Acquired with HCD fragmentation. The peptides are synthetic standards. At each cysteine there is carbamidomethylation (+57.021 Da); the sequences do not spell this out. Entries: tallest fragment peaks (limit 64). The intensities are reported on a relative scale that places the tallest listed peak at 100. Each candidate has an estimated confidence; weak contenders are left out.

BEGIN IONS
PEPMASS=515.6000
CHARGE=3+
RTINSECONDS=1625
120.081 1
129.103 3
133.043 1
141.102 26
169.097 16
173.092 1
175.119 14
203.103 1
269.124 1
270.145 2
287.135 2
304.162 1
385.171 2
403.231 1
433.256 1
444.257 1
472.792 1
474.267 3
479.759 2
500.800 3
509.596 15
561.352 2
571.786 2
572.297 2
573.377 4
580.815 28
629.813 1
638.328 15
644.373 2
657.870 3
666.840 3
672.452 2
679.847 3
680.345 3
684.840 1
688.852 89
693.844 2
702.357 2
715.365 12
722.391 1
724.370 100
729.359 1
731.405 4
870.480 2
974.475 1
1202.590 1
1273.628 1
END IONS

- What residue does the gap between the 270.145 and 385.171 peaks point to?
  They sit 115.026 apart, and that matches aspartate (D) (residue mass 115.027).

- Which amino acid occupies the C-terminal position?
  R, arginine.

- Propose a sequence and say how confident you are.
  PATDCLRSGLAVER
Reliability: 0.99

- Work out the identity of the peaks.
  {"C(cam) immonium": 133.043, "a2+": 141.102, "b2+": 169.097, "int(AT)": 173.092, "y1+": 175.119, "b3+": 270.145, "y2-NH3+": 287.135, "y2+": 304.162, "b4+": 385.171, "y3+": 403.231, "y8++": 444.257, "y4+": 474.267, "y9++": 500.800, "precursor-H2O+++": 509.596, "b11++": 571.786, "y10-NH3++": 572.297, "y10++": 580.815, "y11-NH3++": 629.813, "y11++": 638.328, "y6+": 644.373, "y12-H2O++": 679.847, "y12-NH3++": 680.345, "y12++": 688.852, "y13-H2O++": 715.365, "y13++": 724.370, "y7+": 731.405, "y8-NH3+": 870.480}